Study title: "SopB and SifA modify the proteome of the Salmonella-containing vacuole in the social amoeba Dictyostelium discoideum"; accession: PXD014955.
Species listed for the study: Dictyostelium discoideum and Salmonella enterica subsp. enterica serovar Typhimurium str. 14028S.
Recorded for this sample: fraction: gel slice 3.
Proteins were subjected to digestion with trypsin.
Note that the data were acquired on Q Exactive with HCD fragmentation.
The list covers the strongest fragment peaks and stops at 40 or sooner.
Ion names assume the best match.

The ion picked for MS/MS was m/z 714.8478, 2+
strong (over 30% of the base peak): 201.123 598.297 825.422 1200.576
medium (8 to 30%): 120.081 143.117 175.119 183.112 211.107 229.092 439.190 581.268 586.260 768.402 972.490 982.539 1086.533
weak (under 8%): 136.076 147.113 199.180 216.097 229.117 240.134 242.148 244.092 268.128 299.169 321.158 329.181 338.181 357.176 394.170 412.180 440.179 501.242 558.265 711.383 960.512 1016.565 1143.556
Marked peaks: 120.081 = imm F, 136.076 = imm Y, 175.119 = y1, 201.123 = a2, 211.107 = b2-H2O, 229.092 = internal GGN, 229.117 = b2, 268.128 = b3-H2O, 321.158 = y2-NH3, 338.181 = y2, 439.190 = b5-H2O, 440.179 = b5-NH3, 501.242 = y3, 581.268 = y4-NH3, 586.260 = b6-H2O, 598.297 = y4, 711.383 = y5, 768.402 = y6, 825.422 = y7, 972.490 = y8, 1086.533 = y9, 1143.556 = y10, 1200.576 = y11
Assignment: EVGGNFGGIPYYR
Posterior probability: 99%
PTMs: none; Theoretical neutral mass: 1427.6834 Da; Intensity explained: 78%; Cleavages seen: 11 of 12; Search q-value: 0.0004; Taxon: Dictyostelium discoideum; Observed mass: 1427.681 Da